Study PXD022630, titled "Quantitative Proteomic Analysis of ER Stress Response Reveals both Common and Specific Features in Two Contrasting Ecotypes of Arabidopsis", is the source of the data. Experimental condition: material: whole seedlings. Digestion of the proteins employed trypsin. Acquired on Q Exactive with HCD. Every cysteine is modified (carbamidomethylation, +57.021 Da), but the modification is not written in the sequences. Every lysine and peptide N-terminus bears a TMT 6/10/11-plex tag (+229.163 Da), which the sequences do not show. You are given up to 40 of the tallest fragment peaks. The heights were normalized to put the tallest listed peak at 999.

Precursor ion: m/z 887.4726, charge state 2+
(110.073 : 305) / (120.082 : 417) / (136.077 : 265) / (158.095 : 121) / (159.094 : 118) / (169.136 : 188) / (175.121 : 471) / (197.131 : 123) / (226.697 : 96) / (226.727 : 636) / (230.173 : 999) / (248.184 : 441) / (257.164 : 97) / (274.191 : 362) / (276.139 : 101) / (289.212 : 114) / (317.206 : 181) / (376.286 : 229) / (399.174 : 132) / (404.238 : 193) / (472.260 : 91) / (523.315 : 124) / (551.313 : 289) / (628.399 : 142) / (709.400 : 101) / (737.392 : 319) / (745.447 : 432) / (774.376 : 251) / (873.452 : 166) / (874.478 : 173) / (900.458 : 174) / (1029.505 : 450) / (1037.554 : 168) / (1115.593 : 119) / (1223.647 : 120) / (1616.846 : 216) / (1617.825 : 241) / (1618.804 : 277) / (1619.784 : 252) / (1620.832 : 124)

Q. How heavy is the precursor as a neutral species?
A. 1772.931 Da, which is the difference m/z − 1.00728 multiplied by 2.

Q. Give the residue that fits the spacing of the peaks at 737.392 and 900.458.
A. The gap is 163.066, which matches tyrosine (Y), residue mass 163.063.

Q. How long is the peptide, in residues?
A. Length: 12 residues.

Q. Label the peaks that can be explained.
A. {"175.121": "y1 +R", "274.191": "y2 +V", "745.447": "y6", "1037.554": "y8 +YE", "1223.647": "y9 +W", "317.206": "b1 +S", "404.238": "b2 +S", "551.313": "b3 +F", "737.392": "b4 +W", "900.458": "b5 +Y", "1029.505": "b6 +E", "158.095": "y1-NH3", "257.164": "y2-NH3", "289.212": "a1", "523.315": "a3", "709.400": "a4", "169.136": "PV-CO internal", "197.131": "PV internal", "276.139": "FQ internal", "472.260": "PVFQ internal", "120.082": "F immonium", "136.077": "Y immonium", "159.094": "W immonium", "230.173": "cleaved tag"}

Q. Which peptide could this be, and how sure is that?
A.
1) SSFWYEPVFQVR: high, 99%

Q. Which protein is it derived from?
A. (thale cress) hypothetical protein (AT9943_LOCUS7348, A0A7G2E814), residues 372 to 383; number of other genes with the same peptide: 7.

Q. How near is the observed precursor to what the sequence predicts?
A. Theoretical m/z 887.4617; mass error +12.3 ppm.

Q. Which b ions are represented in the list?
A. b1, b2, b3, b4, b5 and b6.

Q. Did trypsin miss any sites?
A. No.